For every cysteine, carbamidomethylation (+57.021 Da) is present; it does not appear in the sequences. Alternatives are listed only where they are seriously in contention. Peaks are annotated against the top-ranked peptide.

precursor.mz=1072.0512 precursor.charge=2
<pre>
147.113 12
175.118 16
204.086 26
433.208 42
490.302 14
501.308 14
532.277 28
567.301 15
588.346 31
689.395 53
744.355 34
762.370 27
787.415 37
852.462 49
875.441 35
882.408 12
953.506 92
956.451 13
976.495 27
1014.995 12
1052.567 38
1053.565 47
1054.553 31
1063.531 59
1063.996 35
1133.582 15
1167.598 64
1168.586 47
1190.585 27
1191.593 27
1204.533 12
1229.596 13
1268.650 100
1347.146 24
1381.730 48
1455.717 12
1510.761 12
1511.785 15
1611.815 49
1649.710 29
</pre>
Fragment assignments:
- 175.12: y1
- 433.21: b4
- 501.31: y4
- 532.28: b5
- 588.35: y5
- 689.40: y6
- 744.36: b7-H2O
- 762.37: b7
- 852.46: y7
- 875.44: b8
- 953.51: y8
- 976.50: b9
- 1052.57: y9
- 1053.57: y9 iso1
- 1063.53: prec-NH3²⁺
- 1167.60: y10
- 1190.59: b11
- 1191.59: b11 iso1
- 1268.65: y11
- 1381.73: y12
- 1510.76: y13
- 1611.82: y14
Suggested sequence: GFVEVTELTDVTYTSNLVR
Confidence: secure
Modifications: none
Molecular formula: C95H151N23O33
Theoretical neutral mass: 2142.0845 Da
Share of listed intensity explained: 71%
Bond coverage: 13 of 18
From protein: DnaJ homolog subfamily C member 16 (DNAJC16, Q9Y2G8)
Residues: 599-617
Residues the ladder does not order: G1-E4, N16-V18

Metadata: Source species: Homo sapiens. Cleaved with trypsin. The spectra were recorded with HCD fragmentation.